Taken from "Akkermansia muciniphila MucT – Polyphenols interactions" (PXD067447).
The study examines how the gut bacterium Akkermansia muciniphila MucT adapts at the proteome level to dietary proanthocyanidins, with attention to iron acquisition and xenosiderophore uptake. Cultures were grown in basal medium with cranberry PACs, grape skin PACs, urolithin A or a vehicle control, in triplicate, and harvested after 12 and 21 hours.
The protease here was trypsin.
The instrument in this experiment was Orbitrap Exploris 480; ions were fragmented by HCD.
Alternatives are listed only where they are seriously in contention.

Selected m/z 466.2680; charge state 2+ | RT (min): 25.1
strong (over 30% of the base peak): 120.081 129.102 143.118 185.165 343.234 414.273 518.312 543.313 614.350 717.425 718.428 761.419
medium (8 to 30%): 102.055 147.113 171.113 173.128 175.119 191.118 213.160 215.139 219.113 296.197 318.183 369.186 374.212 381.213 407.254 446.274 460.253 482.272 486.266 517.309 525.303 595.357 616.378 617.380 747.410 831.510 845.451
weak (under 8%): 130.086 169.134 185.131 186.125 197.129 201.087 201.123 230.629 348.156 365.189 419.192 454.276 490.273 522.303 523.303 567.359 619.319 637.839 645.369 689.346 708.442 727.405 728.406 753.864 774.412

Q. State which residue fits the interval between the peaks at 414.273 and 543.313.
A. With a residue mass of 129.043, glutamate (E) matches the gap of 129.040.

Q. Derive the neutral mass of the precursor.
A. Computed: 930.521 Da. Method: (m/z − 1.00728) × 2.

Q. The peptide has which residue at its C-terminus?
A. Lysine, i.e. K.

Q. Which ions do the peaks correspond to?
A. [(147.113, "y1 +K"), (343.234, "y3 +PV"), (414.273, "y4 +A"), (543.313, "y5 +E"), (614.350, "y6 +A"), (761.419, "y7 +F"), (381.213, "y7++"), (171.113, "b2 +GL"), (318.183, "b3 +F"), (129.102, "y1-H2O"), (130.086, "y1-NH3"), (525.303, "y5-H2O"), (143.118, "a2"), (169.134, "internal-PV-CO"), (191.118, "internal-FA-CO"), (197.129, "internal-PV"), (201.087, "internal-AE"), (219.113, "internal-FA"), (348.156, "internal-FAE"), (419.192, "internal-FAEA"), (102.055, "immonium E"), (120.081, "immonium F")]

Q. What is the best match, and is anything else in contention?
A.
1. GLFAEAPVK 0.99
Another precursor seems to contribute: PRDIIILECTEAKAEGKPTSR [z=5] - y1 175.119, b3 369.186, y4 460.253, b4 482.272, b5 595.357, y6 645.369, b6 708.442, y7 774.412, y8 845.451